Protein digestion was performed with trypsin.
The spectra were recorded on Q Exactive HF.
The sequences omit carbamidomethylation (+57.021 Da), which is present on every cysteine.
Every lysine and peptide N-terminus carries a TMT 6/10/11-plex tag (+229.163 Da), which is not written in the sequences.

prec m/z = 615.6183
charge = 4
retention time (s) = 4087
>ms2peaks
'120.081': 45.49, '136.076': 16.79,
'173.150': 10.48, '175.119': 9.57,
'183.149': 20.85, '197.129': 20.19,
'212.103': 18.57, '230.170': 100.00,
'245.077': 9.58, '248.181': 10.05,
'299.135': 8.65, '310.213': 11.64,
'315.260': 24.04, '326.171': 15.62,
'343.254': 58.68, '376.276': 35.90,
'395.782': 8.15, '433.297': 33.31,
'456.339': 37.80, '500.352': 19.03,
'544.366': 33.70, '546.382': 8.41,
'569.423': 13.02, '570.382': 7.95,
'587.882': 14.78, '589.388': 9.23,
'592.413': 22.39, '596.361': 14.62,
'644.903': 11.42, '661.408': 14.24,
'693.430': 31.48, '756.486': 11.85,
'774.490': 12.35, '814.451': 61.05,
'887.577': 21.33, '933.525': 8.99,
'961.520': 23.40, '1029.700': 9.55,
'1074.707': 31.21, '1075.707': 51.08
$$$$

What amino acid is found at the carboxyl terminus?
Lysine, symbol K.

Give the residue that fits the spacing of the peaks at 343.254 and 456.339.
The difference is 113.085, which corresponds to leucine or isoleucine (L/I), residue mass 113.084.

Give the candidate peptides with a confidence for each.
LLNEDFIPNSPSLGKK (confidence 0.99)

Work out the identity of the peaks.
* 230.170 = tag ion
* 814.451 = b5
* 343.254 = b1
* 120.081 = imm. F
* 456.339 = b2
* 376.276 = y1
* 544.366 = y6++
* 693.430 = y9++
* 315.260 = a1
* 961.520 = b6
* 212.103 = internal PN
* 587.882 = y7++
* 644.903 = y8++
* 245.077 = internal ED
* 933.525 = a6
* 299.135 = internal PNS
* 395.782 = y3++
* 570.382 = b3

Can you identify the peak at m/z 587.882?
m/z 587.882 is due to y7++, that is, the last 7 residues (SPSLGKK), charge 2+.

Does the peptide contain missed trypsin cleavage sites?
1: after K15.

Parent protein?
Isocitrate dehydrogenase [NADP] (Synpcc7942_1719, Q31MH0), residues 178 to 193; it is shared, with other genes numbering 1.